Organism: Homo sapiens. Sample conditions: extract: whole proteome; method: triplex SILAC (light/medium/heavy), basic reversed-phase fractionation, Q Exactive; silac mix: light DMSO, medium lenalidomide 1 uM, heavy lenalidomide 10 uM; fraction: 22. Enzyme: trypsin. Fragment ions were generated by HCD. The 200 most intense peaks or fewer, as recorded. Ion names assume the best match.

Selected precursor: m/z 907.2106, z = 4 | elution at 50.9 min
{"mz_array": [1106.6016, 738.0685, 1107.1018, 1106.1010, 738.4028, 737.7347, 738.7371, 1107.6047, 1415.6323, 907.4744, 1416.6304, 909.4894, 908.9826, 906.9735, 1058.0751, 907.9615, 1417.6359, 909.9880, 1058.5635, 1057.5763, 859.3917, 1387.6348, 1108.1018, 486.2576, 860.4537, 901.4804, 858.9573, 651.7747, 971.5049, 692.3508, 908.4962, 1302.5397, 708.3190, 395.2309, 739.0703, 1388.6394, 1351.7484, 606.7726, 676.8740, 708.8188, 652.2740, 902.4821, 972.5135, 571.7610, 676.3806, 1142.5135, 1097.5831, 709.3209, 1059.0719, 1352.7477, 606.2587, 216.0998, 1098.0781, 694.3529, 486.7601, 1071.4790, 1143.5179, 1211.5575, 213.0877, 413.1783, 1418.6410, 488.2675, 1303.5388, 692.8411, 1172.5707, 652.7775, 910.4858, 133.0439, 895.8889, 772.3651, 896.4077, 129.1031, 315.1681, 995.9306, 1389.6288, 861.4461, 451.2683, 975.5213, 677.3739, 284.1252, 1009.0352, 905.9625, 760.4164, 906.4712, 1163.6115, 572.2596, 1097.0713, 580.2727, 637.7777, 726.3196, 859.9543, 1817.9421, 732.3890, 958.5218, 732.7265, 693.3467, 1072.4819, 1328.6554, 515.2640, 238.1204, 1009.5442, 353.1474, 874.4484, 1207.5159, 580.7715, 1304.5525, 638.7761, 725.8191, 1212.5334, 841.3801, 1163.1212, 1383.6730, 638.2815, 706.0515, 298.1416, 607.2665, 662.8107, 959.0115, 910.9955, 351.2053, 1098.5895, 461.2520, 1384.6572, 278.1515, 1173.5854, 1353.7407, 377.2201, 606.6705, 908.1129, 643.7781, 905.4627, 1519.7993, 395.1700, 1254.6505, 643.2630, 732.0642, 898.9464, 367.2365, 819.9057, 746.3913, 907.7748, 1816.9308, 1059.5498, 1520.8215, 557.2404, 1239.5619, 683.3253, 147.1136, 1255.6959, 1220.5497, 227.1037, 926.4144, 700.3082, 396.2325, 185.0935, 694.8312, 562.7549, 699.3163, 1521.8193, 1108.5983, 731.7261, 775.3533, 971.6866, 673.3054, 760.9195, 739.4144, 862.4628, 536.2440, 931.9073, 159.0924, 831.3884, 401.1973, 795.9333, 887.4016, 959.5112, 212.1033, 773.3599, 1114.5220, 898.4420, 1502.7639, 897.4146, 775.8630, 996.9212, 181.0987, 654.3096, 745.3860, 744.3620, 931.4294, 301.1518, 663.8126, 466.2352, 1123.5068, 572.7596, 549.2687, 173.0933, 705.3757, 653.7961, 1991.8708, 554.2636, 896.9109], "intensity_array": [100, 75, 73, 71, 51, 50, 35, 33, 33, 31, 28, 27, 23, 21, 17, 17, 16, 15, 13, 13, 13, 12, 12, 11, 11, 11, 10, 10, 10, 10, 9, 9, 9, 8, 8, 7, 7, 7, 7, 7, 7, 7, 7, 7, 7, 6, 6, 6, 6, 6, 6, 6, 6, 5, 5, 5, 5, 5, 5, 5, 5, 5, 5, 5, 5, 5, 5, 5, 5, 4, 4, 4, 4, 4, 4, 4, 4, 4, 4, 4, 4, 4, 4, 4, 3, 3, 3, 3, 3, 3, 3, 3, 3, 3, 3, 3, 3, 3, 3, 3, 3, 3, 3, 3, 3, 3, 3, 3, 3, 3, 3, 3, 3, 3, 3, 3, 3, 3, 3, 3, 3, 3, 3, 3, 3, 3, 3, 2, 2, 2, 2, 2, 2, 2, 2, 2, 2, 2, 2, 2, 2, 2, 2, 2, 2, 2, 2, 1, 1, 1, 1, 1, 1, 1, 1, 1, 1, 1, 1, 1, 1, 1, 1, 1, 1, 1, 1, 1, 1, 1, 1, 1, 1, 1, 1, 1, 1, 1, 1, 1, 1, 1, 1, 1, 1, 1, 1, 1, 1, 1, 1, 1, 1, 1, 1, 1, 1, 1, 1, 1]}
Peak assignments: 147.1136 [y1 +K], 901.4804 [y8], 1351.7484 [y12], 676.3806 [y12++], 1519.7993 [y14 +PA], 760.4164 [y14++], 795.9333 [y15++ +A], 860.4537 [y16++ +E], 1816.9308 [y17 +P], 908.9826 [y17++], 958.5218 [y18++ +V], 1009.0352 [y19++ +T], 1057.5763 [y20++ +P], 705.3757 [y20+++], 1106.1010 [y21++ +P], 737.7347 [y21+++], 515.2640 [b5], 772.3651 [b7 +QE], 859.3917 [b8 +S], 1071.4790 [b10 +PD], 536.2440 [b10++], 1142.5135 [b11 +A], 571.7610 [b11++], 1302.5397 [b12 +C(+57.02)], 651.7747 [b12++], 1415.6323 [b13 +L], 708.3190 [b13++], 129.1031 [y1-H2O], 173.0933 [y3-NH3++], 1097.0713 [y21-H2O++], 1097.5831 [y21-NH3++], 841.3801 [b8-H2O], 562.7549 [b11-H2O++], 643.2630 [b12-NH3++], 699.3163 [b13-H2O++], 896.4077 [b17-H2O++], 1114.5220 [a11], 1387.6348 [a13], 185.0935 [int SP], 213.0877 [int PD], 216.0998 [int SQ], 227.1037 [int PE], 284.1252 [int PDA], 298.1416 [int PEA], 315.1681 [int LNS], 395.2309 [int PPTV], 451.2683 [int PPQK], 466.2352 [int PEAPA], 557.2404 [int PDAC(+57.02)L], 133.0439 [Imm-C(cam)], 396.2325 [int PPTV isotope], 572.2596 [b11++ isotope], 572.7596 [b11++ 2nd isotope], 652.2740 [b12++ isotope], 652.7775 [b12++ 2nd isotope], 708.8188 [b13++ isotope], 709.3209 [b13++ 2nd isotope], 738.0685 [y21+++ isotope], 738.4028 [y21+++ 2nd isotope], 738.7371 [y21+++ 3rd isotope], 760.9195 [y14++ isotope], 896.9109 [b17-H2O++ isotope], 897.4146 [b17-H2O++ 2nd isotope], 902.4821 [y8 isotope], 909.4894 [y17++ isotope], 909.9880 [y17++ 2nd isotope], 910.4858 [y17++ 3rd isotope], 1009.5442 [y19++ isotope], 1058.0751 [y20++ isotope], 1072.4819 [b10 isotope], 1098.0781 [y21-NH3++ isotope], 1098.5895 [y21-NH3++ 2nd isotope], 1106.6016 [y21++ isotope], 1107.1018 [y21++ 2nd isotope], 1107.6047 [y21++ 3rd isotope], 1143.5179 [b11 isotope], 1303.5388 [b12 isotope], 1304.5525 [b12 2nd isotope], 1352.7477 [y12 isotope], 1353.7407 [y12 2nd isotope], 1388.6394 [a13 isotope], 1416.6304 [b13 isotope], 1417.6359 [b13 2nd isotope], 1418.6410 [b13 3rd isotope], 1817.9421 [y17 isotope]
Putative peptide: VSRGDQESPDAC(+57.02)LPPTVPEAPAPPQKPLNSQSQK
Match confidence: good, 90%
Molecular formula: C154H249N45O54S
Monoisotopic mass: 3624.7842 Da
Cleavages seen: 17 of 33
Taxon: Homo sapiens
Observed mass: 3624.813 Da
Residues the ladder does not order: V1-D5, Q6-E7, P9-D10, P21-A22, P23-K26, P27-Q33